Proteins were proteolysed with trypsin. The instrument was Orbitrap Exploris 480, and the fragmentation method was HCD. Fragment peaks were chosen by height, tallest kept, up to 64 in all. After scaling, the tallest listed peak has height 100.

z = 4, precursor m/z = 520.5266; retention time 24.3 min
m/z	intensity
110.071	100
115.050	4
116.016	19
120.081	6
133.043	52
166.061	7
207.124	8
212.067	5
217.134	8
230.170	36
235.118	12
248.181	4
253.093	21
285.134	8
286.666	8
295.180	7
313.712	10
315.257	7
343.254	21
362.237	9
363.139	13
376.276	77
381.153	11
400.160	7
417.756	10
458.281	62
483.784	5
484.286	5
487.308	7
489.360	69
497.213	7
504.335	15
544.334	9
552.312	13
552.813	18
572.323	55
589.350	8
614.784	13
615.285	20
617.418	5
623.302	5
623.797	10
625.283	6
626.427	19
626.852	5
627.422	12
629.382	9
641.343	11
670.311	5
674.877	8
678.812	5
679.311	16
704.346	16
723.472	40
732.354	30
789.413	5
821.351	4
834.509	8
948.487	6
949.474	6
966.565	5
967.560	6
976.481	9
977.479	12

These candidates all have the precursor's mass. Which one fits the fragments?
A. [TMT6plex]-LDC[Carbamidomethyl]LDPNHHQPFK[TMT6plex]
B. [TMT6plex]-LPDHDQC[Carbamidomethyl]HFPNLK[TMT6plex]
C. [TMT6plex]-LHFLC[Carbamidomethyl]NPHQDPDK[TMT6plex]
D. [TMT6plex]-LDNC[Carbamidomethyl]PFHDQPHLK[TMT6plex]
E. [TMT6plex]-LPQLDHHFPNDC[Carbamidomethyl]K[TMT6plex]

The answer is D.

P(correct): 0.99
Marked peaks:
110.071,imm. H
120.081,imm. F
133.043,imm. C(cam)
207.124,int. PH-CO
230.170,whole tag
235.118,int. PH
253.093,int. HD
285.134,int. FH
313.712,y_3^2
315.257,a_1
343.254,b_1
362.237,y_4^2
376.276,y_1
381.153,int. HDQ
400.160,int. FHD
417.756,y_5-NH3^2
458.281,b_2
483.784,y_6^2
484.286,y_6^2 13C
489.360,y_2
497.213,int. PFHD
544.334,a_3
552.312,y_7^2
572.323,b_3
614.784,b_8^2
615.285,b_8^2 13C
678.812,b_9^2
723.472,y_4
732.354,b_4
834.509,y_5-NH3
948.487,a_6
966.565,y_6
967.560,y_6 13C
976.481,b_6